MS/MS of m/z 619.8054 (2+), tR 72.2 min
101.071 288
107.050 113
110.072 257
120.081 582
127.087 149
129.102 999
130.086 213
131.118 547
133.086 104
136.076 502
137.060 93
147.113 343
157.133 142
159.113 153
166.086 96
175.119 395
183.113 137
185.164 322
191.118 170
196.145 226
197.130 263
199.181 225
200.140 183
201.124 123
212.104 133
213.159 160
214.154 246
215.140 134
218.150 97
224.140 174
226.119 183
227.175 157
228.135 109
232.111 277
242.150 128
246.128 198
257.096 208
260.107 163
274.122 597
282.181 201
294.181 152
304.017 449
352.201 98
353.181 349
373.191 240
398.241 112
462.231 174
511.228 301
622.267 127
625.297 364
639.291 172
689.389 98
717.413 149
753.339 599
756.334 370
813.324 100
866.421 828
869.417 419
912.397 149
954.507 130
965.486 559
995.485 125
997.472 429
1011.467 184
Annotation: y(1) = 147.113 | y(2) = 294.181 | y(4) = 511.228 | y(5) = 639.291 | y(6) = 753.339 | y(7) = 866.421 | y(8) = 965.486 | b(2) = 274.122 | b(3) = 373.191 | y(1)-H2O = 129.102 | y(1)-NH3 = 130.086 | y(5)-NH3 = 622.267 | a(2) = 246.128 | imm(Q) = 101.071 | imm(F) = 120.081
Likeliest peptide: LC(+57.02)VLNQC(+57.02)GFK (confidence 99%)
PTMs: carbamidomethylation on C2 and carbamidomethylation on C7
Molecular formula: C53H87N15O15S2
Error: +1.2 ppm
Share of listed intensity explained: 38%
Bonds covered: 7 of 9
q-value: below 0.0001
Measured neutral mass: 1237.596 Da
Order not fixed by the main ion series: L1-C2, C7-G8

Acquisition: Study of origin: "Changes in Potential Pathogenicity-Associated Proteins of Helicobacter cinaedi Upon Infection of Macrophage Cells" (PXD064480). Sample species: Helicobacter cinaedi CCUG 18818 = ATCC BAA-847. Proteins were proteolysed with trypsin. Acquisition instrument: Q Exactive HF.